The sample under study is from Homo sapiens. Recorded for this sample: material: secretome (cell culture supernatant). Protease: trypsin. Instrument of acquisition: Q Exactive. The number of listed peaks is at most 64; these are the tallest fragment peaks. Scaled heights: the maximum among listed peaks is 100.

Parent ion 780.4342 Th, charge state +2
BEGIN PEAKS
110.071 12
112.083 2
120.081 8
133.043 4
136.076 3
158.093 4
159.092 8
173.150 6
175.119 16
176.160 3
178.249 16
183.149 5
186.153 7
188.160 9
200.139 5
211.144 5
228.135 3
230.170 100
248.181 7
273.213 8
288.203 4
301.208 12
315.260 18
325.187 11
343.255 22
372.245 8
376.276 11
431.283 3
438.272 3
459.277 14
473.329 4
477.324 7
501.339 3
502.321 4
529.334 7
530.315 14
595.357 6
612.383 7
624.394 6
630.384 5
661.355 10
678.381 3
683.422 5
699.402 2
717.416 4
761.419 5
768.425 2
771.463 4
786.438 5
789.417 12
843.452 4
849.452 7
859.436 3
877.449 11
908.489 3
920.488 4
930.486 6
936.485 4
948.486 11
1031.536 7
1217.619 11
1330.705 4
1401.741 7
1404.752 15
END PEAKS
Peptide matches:
1. (tmt)-LWTSC(cam)APLNIR - 0.99
PTMs: a TMT 6/10/11-plex tag on the N-terminus and carbamidomethylation on C5
Chemical formula: C67[13C]4H115N18[15N]O18S
Monoisotopic mass: 1558.8493 Da
Explained intensity: 53%
Bond coverage: 8 of 10
From protein: Influenza virus NS1A-binding protein (IVNS1ABP, Q9Y6Y0)
Position in protein: 491-501
Organism: Homo sapiens
Observed mass: 1558.854 Da
Order taken from the database: P7-N9
Ion assignments: 175.119 [y1] | 288.203 [y2] | 612.383 [y5] | 683.422 [y6] | 843.452 [y7] | 930.486 [y8] | 1031.536 [y9] | 1217.619 [y10] | 343.255 [b1] | 529.334 [b2] | 630.384 [b3] | 717.416 [b4] | 877.449 [b5] | 948.486 [b6] | 158.093 [y1-NH3] | 595.357 [y5-NH3] | 699.402 [b4-H2O] | 859.436 [b5-H2O] | 315.260 [a1] | 501.339 [a2] | 849.452 [a5] | 920.488 [a6] | 325.187 [internal PLN] | 438.272 [internal PLNI] | 133.043 [immonium C(cam)] | 159.092 [immonium W] | 230.170 [cleaved tag]